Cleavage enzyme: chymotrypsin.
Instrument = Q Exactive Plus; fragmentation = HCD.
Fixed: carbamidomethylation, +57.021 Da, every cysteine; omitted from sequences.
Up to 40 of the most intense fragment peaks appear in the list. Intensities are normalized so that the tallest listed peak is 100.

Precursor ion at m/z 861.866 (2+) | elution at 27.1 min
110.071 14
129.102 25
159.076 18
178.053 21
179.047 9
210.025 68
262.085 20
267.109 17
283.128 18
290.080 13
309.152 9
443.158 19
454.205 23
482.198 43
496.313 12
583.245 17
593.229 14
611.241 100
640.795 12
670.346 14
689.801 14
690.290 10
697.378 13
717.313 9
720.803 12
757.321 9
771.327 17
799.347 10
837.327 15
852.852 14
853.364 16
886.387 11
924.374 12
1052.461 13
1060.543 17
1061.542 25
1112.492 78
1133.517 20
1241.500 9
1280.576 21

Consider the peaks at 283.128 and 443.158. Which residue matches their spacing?
The gap comes to 160.030. The residue that fits is cysteine (C) with carbamidomethylation, residue mass 160.031.

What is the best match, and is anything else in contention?
SAADHEPESKVECTY
Est. probability: 0.99

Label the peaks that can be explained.
y2 = 283.128 | y3 = 443.158 | y7 = 886.387 | y9 = 1112.492 | y11++ = 689.801 | b2 = 159.076 | b5 = 482.198 | b6 = 611.241 | b8 = 837.327 | b9 = 924.374 | b10 = 1052.461 | b12 = 1280.576 | b12++ = 640.795 | b13++ = 720.803 | b14++ = 771.327 | b6-H2O = 593.229 | b7-H2O = 690.290 | b11-H2O = 1133.517 | a5 = 454.205 | a6 = 583.245 | precursor-H2O++ = 852.852 | precursor-NH3++ = 853.364 | int. CT = 262.085 | int. HE = 267.109 | int. EC = 290.080 | H immonium = 110.071